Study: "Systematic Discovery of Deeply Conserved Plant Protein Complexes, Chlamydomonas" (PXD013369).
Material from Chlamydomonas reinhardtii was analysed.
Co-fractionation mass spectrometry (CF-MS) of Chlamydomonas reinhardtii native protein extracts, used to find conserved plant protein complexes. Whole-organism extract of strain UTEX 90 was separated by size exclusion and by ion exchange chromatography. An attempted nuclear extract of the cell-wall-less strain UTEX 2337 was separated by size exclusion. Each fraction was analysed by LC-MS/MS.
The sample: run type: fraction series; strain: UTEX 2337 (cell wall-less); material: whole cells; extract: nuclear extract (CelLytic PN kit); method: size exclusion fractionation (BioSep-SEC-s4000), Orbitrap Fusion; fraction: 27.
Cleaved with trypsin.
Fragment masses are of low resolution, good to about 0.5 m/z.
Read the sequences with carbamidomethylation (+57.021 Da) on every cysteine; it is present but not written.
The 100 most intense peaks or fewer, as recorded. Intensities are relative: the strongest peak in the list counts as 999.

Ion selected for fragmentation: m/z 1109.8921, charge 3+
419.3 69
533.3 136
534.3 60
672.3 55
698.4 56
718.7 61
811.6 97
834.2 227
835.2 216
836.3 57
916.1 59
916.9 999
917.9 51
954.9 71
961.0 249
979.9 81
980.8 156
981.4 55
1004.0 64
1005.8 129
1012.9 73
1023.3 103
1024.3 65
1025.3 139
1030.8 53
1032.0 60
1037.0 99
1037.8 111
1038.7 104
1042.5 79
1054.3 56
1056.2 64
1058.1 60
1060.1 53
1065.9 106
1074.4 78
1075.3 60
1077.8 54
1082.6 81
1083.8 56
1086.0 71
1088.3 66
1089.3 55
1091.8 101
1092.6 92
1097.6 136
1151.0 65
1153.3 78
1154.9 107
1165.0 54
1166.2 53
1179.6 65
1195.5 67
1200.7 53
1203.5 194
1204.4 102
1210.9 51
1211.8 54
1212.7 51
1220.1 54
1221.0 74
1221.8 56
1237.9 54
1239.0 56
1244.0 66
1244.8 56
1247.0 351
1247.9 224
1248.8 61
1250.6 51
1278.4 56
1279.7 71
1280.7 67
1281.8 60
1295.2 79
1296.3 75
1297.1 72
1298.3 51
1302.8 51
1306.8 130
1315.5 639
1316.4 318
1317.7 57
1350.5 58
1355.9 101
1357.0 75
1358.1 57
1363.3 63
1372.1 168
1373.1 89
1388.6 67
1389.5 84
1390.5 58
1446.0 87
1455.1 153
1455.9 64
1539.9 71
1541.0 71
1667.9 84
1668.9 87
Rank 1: MSGGDHLHSGTVVGKLEGEREVTLGFVDLMR with an M+1 precursor
How sure: outside chance, 35%
Next best: none found
Measured neutral mass: 3326.654 Da (M+1 peak)
Annotation: [(698.4, "b7"), (811.6, "y14^2+"), (961.0, "y26^3+"), (1025.3, "y18^2+"), (1037.0, "y29^3+"), (1179.6, "b12"), (1203.5, "y22^2+"), (1247.0, "y23^2+"), (1279.7, "y11"), (1280.7, "y11 M+1"), (1315.5, "y24^2+"), (1372.1, "y25^2+"), (1446.0, "b28-H2O^2+"), (1455.1, "b28^2+")]